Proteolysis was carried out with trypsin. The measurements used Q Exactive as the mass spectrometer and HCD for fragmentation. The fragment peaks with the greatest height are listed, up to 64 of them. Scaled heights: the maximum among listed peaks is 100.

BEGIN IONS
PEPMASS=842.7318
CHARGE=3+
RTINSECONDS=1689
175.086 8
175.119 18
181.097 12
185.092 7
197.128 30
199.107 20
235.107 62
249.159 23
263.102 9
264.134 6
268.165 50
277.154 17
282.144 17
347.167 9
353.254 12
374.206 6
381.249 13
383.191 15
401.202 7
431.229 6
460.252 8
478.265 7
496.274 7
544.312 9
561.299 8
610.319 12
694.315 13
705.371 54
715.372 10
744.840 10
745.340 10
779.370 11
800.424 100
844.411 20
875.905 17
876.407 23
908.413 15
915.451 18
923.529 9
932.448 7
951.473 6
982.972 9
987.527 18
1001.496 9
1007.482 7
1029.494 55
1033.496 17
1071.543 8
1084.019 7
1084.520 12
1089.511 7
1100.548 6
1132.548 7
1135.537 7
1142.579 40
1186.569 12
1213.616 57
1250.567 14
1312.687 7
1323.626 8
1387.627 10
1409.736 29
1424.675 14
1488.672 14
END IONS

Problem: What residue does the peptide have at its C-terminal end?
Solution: Arginine, written R.

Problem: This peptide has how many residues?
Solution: Number of residues: 22.

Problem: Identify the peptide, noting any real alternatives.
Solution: DFPTTTIYVTHDQVEAM[Oxidation]TLGDR, 99%

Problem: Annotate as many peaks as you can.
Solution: 175.119 is y1 | 235.107 is a2 | 263.102 is b2 | 347.167 is y3 | 401.202 is int PTTT | 460.252 is y4 | 561.299 is y5 | 694.315 is y12^2+ | 715.372 is y7-64 | 744.840 is y13^2+ | 745.340 is y13^2+ isotope | 779.370 is y7 | 844.411 is y8-64 | 875.905 is y15^2+ | 876.407 is y15^2+ isotope | 908.413 is y8 | 932.448 is y16^2+ | 982.972 is y17^2+ | 1001.496 is y18-64^2+ | 1007.482 is y9 | 1033.496 is y18^2+ | 1071.543 is y10-64 | 1084.019 is y19^2+ | 1084.520 is y19^2+ isotope | 1100.548 is y20-64^2+ | 1132.548 is y20^2+ | 1135.537 is y10 | 1186.569 is y11-64 | 1250.567 is y11 | 1323.626 is y12-64 | 1387.627 is y12 | 1424.675 is y13-64 | 1488.672 is y13